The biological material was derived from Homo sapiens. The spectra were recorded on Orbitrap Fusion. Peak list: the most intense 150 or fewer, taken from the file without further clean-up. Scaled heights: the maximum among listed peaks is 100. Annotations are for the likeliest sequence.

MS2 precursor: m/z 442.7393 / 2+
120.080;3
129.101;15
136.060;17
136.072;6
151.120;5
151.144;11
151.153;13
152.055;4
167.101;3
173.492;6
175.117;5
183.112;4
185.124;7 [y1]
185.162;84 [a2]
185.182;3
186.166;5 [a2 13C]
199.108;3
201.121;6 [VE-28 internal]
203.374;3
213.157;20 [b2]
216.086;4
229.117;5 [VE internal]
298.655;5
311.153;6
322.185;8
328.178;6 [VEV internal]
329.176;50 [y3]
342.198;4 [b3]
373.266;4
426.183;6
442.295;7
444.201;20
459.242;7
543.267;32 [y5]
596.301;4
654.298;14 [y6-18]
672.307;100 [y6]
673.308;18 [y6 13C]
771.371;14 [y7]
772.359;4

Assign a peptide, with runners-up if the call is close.
1. LVEVDSGR(+10.01) [high]

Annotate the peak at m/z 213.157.
m/z 213.157, ion b2, the first 2 residues (LV), charge 1+.

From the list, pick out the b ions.
b2 and b3.